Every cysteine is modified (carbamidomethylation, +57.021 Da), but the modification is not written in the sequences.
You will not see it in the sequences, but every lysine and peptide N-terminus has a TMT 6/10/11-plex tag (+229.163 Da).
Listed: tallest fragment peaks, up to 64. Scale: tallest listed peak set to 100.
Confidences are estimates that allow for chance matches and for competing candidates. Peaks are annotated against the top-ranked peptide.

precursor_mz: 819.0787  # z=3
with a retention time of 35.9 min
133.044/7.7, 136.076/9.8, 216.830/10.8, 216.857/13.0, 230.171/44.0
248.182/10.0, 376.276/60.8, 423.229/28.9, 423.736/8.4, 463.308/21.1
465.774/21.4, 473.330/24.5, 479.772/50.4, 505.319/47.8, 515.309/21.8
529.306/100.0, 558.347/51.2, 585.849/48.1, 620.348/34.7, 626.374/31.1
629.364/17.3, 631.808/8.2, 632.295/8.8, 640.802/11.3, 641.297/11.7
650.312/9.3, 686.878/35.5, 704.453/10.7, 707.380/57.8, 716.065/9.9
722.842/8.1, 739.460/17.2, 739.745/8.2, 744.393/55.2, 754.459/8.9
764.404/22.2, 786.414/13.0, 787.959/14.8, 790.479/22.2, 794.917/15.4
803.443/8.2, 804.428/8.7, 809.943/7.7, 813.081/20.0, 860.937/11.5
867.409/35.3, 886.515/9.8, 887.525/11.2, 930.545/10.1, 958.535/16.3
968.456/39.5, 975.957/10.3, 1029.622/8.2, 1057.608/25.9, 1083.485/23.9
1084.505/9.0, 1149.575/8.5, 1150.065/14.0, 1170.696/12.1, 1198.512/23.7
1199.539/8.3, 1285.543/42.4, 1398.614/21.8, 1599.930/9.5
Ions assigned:
m/z 376.276: y1
m/z 505.319: y2
m/z 620.348: y3
m/z 707.380: y4
m/z 867.409: y5
m/z 968.456: y6
m/z 1083.485: y7
m/z 1198.512: y8
m/z 1285.543: y9
m/z 423.229: b5^2
m/z 958.535: b6
m/z 479.772: b6^2
m/z 1057.608: b7
m/z 529.306: b7^2
m/z 1170.696: b8
m/z 585.849: b8^2
m/z 629.364: b9^2
m/z 686.878: b10^2
m/z 744.393: b11^2
m/z 794.917: b12^2
m/z 975.957: b15^2
m/z 930.545: a6
m/z 813.081: prec-H2O^3
m/z 133.044: imm(C(cam))
m/z 230.171: tag ion
Best hit: REAVCIVLSDDTCSDEK [secure, 99%]
Modified residues: only the fixed ones
Elemental formula: C95[13C]8H173N25[15N]2O37S2
Intensity explained: 61%
Protein match: Transitional endoplasmic reticulum ATPase (Vcp, P46462)
Taxon: Rattus norvegicus
Residues whose order the peaks leave open: R1-C5

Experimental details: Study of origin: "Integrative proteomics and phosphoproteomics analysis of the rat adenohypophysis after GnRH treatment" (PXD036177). Biological source: Rattus norvegicus. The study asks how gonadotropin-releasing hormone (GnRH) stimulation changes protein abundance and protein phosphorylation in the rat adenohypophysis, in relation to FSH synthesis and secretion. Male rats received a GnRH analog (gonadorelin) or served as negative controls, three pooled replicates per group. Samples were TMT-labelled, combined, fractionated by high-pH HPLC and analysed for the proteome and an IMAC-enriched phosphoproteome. Conditions of this sample: material: adenohypophysis; multiplexed conditions: negative control and GnRH (gonadorelin) treated. The proteins underwent trypsin digestion. These are HCD spectra acquired on Q Exactive HF.